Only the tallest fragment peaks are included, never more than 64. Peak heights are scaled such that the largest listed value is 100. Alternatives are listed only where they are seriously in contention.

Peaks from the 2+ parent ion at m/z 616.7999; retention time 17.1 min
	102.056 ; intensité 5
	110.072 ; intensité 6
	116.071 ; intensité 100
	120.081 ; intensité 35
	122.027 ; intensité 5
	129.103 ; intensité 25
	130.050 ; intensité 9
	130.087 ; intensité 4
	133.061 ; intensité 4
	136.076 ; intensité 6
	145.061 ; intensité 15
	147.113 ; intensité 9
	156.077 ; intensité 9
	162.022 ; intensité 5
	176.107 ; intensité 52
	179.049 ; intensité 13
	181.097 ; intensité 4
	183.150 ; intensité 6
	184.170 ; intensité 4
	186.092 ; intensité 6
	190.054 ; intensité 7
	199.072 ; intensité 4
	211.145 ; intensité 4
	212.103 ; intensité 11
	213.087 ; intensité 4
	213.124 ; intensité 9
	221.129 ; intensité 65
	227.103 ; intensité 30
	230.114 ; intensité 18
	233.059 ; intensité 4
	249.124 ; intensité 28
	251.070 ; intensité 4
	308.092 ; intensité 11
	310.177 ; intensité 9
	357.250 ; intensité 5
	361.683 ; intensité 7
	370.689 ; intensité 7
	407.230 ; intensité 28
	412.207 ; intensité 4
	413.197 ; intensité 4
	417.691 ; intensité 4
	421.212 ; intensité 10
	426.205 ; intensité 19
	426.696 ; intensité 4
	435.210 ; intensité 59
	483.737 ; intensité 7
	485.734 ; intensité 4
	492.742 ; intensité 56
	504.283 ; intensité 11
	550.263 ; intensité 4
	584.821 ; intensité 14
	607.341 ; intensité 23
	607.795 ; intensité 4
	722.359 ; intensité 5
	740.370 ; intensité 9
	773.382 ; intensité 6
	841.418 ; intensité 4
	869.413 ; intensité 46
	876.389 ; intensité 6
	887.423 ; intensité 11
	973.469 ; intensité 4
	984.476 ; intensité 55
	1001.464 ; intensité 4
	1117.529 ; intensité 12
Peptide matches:
1. FTPNSRSPTEP 90%
Elemental formula: C53H81N15O19 | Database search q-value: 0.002 | From protein: Homogentisate 1,2-dioxygenase (Hgd, O09173) | Protein positions: 434-444 | Precursor neutral mass: 1231.585 Da | Stretches of unproven order: F1-T2, P3-N4, S5-E10
What each peak is: y1 = 116.07, y7 = 773.38, y9 = 984.48, y9^2 = 492.74, b2 = 249.12, b10 = 1117.53, y2-H2O = 227.10, y9-H2O^2 = 483.74, b10-H2O^2 = 550.26, a2 = 221.13, precursor-H2O^2 = 607.80, internal PN = 212.10, E immonium = 102.06, F immonium = 120.08

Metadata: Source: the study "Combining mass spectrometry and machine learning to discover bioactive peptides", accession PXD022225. Sample origin: Mus musculus. Experimental condition: material: liver; strain: C57BL/KS; genotype: Lepr db/+; health: lean control; time: age 15 weeks. Measurement was carried out with no protease digestion. How were the ions fragmented? By HCD.